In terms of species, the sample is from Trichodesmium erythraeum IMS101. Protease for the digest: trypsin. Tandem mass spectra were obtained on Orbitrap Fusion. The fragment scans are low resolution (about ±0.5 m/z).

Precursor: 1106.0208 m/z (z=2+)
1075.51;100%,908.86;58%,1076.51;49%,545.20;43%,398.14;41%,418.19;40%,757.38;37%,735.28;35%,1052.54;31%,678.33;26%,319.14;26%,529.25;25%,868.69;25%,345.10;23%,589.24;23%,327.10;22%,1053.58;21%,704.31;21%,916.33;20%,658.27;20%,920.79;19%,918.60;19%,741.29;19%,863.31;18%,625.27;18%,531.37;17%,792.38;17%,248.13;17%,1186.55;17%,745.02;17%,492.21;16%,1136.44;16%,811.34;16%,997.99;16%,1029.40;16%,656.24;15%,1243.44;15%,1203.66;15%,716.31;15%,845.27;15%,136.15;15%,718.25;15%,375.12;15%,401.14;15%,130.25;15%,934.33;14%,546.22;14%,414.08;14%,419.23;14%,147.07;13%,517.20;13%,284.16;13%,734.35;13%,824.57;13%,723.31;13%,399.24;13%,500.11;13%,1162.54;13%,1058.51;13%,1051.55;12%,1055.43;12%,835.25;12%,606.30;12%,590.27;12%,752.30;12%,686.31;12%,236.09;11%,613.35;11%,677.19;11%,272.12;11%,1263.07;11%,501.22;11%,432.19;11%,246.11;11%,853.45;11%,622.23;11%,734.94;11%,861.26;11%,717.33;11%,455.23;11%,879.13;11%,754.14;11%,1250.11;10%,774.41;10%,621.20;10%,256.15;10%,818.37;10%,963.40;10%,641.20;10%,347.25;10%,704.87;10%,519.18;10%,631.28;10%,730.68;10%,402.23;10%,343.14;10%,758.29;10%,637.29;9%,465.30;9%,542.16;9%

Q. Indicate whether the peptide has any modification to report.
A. Yes, the peptide bears carbamidomethylation on C5.

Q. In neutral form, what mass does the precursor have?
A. 2210.027 Da, from (m/z − 1.00728) × 2.

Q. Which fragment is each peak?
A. y9 at 1075.51, y9 iso1 at 1076.51, y4 at 418.19, y6 at 678.33, y3 at 319.14, y5 at 531.37, y7 at 792.38, y2 at 248.13, b9 at 1136.44, y10 at 1203.66, y4-NH3 at 401.14, y4 iso1 at 419.23, y1 at 147.07, a2 at 246.11, b7-H2O at 861.26, b7 at 879.13, y7-H2O at 774.41, b2-H2O at 256.15, a3 at 343.14

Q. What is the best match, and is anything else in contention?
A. WSPSC[Carbamidomethyl]FNEQPWNFIVATK, confident, 99%